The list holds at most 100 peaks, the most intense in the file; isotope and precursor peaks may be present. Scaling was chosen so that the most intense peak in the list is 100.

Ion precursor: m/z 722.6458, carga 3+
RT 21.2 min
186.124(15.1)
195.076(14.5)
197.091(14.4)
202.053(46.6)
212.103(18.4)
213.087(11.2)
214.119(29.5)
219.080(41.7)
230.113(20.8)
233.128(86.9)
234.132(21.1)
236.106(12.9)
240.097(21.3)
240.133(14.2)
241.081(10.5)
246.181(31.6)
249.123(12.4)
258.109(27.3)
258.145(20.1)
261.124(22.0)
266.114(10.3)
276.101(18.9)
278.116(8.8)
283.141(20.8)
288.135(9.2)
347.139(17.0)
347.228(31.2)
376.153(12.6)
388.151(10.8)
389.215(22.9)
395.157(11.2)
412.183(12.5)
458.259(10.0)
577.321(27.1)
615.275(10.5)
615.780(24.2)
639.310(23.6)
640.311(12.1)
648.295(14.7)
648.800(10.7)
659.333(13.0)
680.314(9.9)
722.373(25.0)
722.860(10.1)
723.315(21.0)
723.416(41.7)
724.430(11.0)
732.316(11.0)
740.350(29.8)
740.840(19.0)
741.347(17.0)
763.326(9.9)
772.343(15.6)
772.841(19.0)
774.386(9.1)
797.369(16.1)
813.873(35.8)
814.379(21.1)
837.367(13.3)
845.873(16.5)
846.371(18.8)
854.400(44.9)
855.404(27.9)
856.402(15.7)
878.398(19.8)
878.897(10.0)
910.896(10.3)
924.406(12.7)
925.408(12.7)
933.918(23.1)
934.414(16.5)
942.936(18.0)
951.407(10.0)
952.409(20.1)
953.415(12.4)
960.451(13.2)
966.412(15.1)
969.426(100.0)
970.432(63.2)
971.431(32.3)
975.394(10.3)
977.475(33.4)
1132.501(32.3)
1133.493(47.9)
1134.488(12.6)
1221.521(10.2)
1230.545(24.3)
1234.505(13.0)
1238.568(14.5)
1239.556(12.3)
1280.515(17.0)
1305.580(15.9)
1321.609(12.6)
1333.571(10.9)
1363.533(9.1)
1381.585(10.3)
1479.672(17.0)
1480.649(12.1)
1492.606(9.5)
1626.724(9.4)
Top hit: AM(+15.99)QEFGTM(+15.99)C(+57.02)TERDTETVK
How sure: almost certain
Calculated monoisotopic mass: 2164.9075 Da; Error: +3.7 ppm; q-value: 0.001; Organism: Homo sapiens; Precursor neutral mass: 2164.916 Da; Order taken from the database: A1-M2, G6-M8, C9-T10, E11-D13, T14-E15, V17-K18
Explained peaks: b2 at 219.080 | y14-CH4SO²⁺ at 813.873 | y8 at 977.475 | y2 at 246.181 | y3 at 347.228 | y5 at 577.321 | y14-CH4SO²⁺ iso1 at 814.379 | b3-CH4SO at 283.141 | y13²⁺ iso1 at 772.841 | y14²⁺ iso1 at 846.371 | b3 at 347.139 | y13-CH4SO at 1479.672 | y14²⁺ at 845.873 | y13²⁺ at 772.343 | y10 at 1238.568 | y14-NH3²⁺ at 837.367 | y8-NH3 at 960.451 | y11-CH4SO at 1321.609 | b4-CH4SO at 412.183 | y10-NH3 at 1221.521 | y4-H2O at 458.259 | y13-H2O²⁺ at 763.326

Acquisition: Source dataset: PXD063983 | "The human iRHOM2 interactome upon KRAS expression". In terms of species, the sample is from Homo sapiens. Sample conditions: material: cells (anti-HA immunoprecipitate); genotype: HA-iRhom2 wild type; treatment: KRAS G12V expression; medium: DMEM high glucose with 10% FBS; extract: anti-HA pull-down, on-bead tryptic digest. The protein sample was treated with trypsin for digestion. MS instrument: Q Exactive | fragmentation: HCD.